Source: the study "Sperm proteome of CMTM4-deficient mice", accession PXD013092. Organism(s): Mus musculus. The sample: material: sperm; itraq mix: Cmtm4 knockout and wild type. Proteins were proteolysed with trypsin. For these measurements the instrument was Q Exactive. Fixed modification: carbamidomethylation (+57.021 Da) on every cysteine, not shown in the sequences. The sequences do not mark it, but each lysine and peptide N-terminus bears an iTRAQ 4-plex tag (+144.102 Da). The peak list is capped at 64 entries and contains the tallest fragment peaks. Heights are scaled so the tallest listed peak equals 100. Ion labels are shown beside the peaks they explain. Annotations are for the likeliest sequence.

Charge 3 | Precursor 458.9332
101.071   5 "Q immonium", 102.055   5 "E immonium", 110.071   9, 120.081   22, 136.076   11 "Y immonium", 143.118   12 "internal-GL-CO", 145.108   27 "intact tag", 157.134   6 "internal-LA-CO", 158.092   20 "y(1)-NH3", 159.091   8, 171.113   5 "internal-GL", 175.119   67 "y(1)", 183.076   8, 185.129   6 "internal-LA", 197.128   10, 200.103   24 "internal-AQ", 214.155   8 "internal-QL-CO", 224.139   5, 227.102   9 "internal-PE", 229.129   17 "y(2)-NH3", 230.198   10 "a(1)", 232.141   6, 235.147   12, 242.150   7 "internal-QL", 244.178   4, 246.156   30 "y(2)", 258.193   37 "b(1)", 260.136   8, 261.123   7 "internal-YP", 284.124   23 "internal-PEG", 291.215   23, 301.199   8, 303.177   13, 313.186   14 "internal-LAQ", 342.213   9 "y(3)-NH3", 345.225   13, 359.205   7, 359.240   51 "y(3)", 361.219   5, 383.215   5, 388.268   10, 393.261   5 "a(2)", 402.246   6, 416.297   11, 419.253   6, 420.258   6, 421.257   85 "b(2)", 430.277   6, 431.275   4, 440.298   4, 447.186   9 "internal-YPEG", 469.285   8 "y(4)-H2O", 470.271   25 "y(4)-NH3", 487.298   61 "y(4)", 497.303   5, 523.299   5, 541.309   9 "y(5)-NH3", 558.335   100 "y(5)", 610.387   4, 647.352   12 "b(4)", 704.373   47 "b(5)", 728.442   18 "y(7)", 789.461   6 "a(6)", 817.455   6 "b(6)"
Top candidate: LYPEGLAQLAR
Match confidence: 99%
Other contenders: nothing close
Modified residues: only the fixed ones; Molecular formula: C60[13C]3H103N16[15N]O17; Explained intensity: 78%; Cleavages seen: 9 of 10; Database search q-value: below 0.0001; From protein: V-type proton ATPase subunit d 1 (Atp6v0d1, P51863); Order not shown by the fragments: P3-E4